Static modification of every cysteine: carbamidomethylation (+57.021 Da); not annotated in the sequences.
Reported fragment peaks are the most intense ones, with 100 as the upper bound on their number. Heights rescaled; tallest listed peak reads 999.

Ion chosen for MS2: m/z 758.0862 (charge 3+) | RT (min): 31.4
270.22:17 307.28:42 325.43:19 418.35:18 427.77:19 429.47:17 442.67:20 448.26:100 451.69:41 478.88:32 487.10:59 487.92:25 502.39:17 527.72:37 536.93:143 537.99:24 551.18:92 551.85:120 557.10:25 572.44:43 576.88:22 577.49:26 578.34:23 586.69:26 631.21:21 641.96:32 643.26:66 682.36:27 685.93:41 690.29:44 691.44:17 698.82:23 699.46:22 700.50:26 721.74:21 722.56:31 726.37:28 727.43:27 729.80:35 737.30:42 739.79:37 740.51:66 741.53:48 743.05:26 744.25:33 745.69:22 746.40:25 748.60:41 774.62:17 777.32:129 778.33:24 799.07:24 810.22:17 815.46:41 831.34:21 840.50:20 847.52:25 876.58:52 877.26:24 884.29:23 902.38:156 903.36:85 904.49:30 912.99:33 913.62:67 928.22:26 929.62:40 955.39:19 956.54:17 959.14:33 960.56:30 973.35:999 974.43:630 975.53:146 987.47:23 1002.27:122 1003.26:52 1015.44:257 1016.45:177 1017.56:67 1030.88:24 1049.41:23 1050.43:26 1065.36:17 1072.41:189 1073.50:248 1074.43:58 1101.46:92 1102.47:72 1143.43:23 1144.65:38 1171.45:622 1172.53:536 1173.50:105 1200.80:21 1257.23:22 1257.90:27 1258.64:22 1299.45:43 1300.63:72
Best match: IRFPETSAIGVKPVSIEGSER (99%)
Modified residues: none
Elemental formula: C100H166N28O32
Calculated mass: 2271.2223 Da
Precursor error: +6.4 ppm
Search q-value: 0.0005
Source protein: Isocitrate dehydrogenase [NADP] (C8U37_101225, A0A2T5IRE4)
Protein's organism: Trichococcus patagoniensis
Precursor neutral mass: 2271.237 Da
Stretches of unproven order: I1-R2, F3-E5, S15-E17, G18-E20
What each peak is: 448.26 is y4; 536.93 is b10++; 551.18 is y10++; 643.26 is b5; 685.93 is y13++; 698.82 is b13++; 744.25 is b6; 777.32 is y7; 778.33 is y7 M+1; 815.46 is y16++; 831.34 is b7; 902.38 is b8; 903.36 is b8 M+1; 912.99 is b17++; 973.35 is y9; 974.43 is y9 M+1; 1002.27 is y19++; 1015.44 is b9; 1016.45 is b9 M+1; 1049.41 is b20++; 1072.41 is b10; 1101.46 is y10; 1102.47 is y10 M+1; 1171.45 is b11; 1172.53 is b11 M+1

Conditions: The sample was sourced from Trichococcus patagoniensis. The sample was digested using trypsin. Instrument: LTQ Orbitrap (fragmentation by CID). Fragments were measured at unit resolution, so match them within 0.5 m/z.